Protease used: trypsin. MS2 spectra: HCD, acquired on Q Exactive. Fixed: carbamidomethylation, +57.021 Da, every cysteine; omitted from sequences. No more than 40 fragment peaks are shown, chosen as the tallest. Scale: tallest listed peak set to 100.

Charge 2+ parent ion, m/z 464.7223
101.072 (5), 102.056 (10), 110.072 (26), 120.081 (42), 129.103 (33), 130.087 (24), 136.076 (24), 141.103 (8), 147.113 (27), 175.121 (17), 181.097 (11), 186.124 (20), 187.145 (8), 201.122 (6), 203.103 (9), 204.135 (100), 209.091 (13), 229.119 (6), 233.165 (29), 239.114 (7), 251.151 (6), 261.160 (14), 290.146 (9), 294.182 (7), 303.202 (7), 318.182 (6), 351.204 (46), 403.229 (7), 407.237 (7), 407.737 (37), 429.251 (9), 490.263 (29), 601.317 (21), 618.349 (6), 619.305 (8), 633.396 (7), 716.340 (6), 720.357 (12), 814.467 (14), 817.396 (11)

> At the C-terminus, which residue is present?
That is arginine (R).

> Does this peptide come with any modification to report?
Yes. Modification(s): cyclisation to pyroglutamate on the N-terminus.

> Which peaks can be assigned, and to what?
y1 +R 175.121; y2 +D 290.146; y3 +L 403.229; y4 +S 490.263; y5 +E 619.305; y6 +T 720.357; y7 +P 817.396; b2 +(pyro)-QP 209.091; a2 181.097; immonium Q 101.072; immonium E 102.056

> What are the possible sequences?
(pyro)-QPTESLDR
P(correct): 99%
Also possible: none found

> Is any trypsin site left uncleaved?
No, none.

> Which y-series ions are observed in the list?
y1, y2, y3, y4, y5, y6 and y7.

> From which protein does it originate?
ribonuclease H (LOC121110417, A0A8V0YDF4, Gallus gallus), residues 125 to 132.